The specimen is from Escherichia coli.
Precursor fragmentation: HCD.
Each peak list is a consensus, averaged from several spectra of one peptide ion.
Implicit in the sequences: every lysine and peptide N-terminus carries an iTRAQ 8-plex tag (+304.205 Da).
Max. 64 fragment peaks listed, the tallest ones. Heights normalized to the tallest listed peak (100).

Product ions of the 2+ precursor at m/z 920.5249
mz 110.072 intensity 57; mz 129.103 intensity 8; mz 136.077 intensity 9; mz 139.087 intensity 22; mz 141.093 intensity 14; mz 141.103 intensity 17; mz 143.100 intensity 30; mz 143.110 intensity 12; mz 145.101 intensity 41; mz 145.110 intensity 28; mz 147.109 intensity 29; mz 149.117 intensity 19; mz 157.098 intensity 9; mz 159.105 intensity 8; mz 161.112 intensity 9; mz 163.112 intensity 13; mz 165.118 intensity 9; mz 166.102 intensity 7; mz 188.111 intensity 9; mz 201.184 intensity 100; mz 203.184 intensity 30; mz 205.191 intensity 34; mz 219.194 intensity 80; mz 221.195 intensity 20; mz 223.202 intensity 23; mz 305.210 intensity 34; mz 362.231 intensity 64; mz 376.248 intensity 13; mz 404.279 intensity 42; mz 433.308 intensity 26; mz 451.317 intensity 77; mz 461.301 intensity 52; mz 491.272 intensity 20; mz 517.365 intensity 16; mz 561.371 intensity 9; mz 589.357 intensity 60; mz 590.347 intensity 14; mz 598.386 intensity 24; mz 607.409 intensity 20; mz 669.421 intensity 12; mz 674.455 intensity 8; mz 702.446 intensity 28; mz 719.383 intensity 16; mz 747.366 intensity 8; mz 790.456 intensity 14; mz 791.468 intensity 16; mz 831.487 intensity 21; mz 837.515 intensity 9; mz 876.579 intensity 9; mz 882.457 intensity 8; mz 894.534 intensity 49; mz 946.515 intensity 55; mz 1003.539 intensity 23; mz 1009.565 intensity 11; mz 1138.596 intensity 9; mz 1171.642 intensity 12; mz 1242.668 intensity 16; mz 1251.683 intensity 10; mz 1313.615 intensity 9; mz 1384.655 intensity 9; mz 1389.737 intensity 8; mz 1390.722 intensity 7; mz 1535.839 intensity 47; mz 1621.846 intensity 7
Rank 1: GVQLEDGPAAFK
Probability: 99%
Modified residues: only the fixed ones
Formula: C69[13C]14H134N20[15N]2O24
Calculated mass: 1839.0352 Da
Cleavages seen: 10 of 11
Protein's organism: Escherichia coli
Residues the ladder does not order: P8-A9
Assigned peaks: y1 = 451.317 | b1 = 362.231 | b3 = 589.357 | b6 = 946.515 | b2 = 461.301 | y6 = 894.534 | cleaved tag = 305.210 | b4 = 702.446 | a2 = 433.308 | y2 = 598.386 | b7 = 1003.539 | b5 = 831.487 | b10 = 1242.668 | y3 = 669.421 | b9 = 1171.642 | y7 = 1009.565 | y9 = 1251.683 | a3 = 561.371 | y8 = 1138.596 | y5 = 837.515 | b11 = 1389.737 | a4 = 674.455 | b11 isotope = 1390.722